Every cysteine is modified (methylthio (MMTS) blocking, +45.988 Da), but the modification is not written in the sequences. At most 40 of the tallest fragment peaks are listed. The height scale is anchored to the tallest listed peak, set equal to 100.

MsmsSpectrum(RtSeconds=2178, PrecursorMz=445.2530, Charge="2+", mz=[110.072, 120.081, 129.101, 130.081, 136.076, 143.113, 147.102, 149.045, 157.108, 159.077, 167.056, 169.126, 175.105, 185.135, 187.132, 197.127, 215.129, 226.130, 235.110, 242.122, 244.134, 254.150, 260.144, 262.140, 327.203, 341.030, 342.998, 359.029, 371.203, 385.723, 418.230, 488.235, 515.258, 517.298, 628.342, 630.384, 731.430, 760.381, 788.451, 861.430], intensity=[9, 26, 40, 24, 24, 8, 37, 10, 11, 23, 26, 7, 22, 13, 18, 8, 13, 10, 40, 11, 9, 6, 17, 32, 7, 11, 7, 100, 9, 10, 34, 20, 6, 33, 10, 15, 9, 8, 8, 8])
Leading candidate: TGTLVGVDK (0.99)
Mods: none; Calculated mass: 888.4916 Da; Error: -0.2 ppm; Share of listed intensity explained: 27%; Backbone bonds with an ion: 6 of 8; Protein: NADH dehydrogenase [ubiquinone] 1 alpha subcomplex subunit 12 (NDUFA12, A0A8V0Y6X8); Position in protein: 36-44; Organism: Gallus gallus
Assignments:
* 129.101 = y_1-H2O
* 418.230 = y_4
* 517.298 = y_5
* 262.140 = y_2
* 159.077 = b_2
* 630.384 = y_6
* 385.723 = y_8-H2O++
* 731.430 = y_7
* 788.451 = y_8

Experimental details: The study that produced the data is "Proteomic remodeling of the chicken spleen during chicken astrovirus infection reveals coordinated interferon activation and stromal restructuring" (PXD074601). Species sampled: Gallus gallus. The peptides result from digestion with trypsin. Acquired on Q Exactive.